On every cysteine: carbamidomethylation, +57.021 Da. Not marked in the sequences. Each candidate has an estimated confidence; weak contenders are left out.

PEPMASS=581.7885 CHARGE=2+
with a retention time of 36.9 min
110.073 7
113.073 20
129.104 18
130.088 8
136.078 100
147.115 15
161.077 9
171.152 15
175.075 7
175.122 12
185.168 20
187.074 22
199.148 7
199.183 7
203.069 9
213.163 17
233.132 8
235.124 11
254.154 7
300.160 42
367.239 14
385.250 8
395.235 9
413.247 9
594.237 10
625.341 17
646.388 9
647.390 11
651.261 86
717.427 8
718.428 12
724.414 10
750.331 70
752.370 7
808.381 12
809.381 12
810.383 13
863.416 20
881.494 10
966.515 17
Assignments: [(175.122, "y1"), (187.074, "b2"), (300.160, "b3"), (385.250, "a4"), (395.235, "b4-H2O"), (413.247, "b4"), (594.237, "y5"), (651.261, "y6"), (750.331, "y7"), (863.416, "y8")]
Candidate: EGLIVGSGCDR
How sure: confident, 99%
Other candidates: none
Modified residues: only the fixed ones
Formula: C46H79N15O18S
Explained intensity: 40%
Cleavages seen: 6 of 10
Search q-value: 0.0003
Source protein: DNA polymerase III PolC-type (polC, A0A1D2JQL0)
Stretches of unproven order: E1-G2, S7-D10

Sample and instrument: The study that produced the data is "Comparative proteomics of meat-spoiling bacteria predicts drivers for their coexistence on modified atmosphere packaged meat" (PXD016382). Conditions of this sample: material: bacterial cells; medium: meat simulation medium; time: exponential growth phase. Protein digestion was performed with trypsin. Peptides were fragmented with HCD and the spectra were recorded on Q Exactive HF-X.